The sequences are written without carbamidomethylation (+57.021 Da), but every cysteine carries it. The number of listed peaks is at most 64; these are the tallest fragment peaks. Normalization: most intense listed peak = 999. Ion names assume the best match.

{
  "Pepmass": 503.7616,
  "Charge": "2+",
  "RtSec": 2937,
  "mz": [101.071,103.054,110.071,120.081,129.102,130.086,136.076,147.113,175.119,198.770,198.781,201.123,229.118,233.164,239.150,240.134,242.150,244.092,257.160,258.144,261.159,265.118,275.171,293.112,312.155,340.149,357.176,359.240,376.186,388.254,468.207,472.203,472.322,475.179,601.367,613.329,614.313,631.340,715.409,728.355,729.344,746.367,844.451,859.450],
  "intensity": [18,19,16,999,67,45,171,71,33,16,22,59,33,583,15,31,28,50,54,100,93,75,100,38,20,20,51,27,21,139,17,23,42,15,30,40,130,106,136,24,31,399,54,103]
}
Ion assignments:
y1: 147.113
y2: 275.171
y3: 388.254
y5: 631.340
y6: 746.367
y7: 859.450
b2: 261.159
b3: 376.186
y1-H2O: 129.102
y1-NH3: 130.086
y2-H2O: 257.160
y2-NH3: 258.144
y5-NH3: 614.313
y6-H2O: 728.355
y6-NH3: 729.344
a2: 233.164
LD-CO internal: 201.123
LD internal: 229.118
LQ internal: 242.150
DQ internal: 244.092
LDQ internal: 357.176
LDQN[Deamidated] internal: 472.203
imm(Q): 101.071
imm(F): 120.081
Possible sequences: {"FLDQN[Deamidated]LQK": "95%"}
Molecular formula: C45H71N11O15 | Monoisotopic mass: 1005.5131 Da | Mass error: -4.4 ppm | Intensity explained: 80% | From protein: Desmoplakin (DSP, P15924) | Taxon: Homo sapiens | Stretches of unproven order: Q4-N5

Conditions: Taxon: Homo sapiens. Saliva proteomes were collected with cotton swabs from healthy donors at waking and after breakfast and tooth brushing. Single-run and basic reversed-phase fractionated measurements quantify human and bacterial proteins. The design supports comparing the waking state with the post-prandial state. Peptides were generated by digestion with trypsin. Spectra were acquired by HCD fragmentation.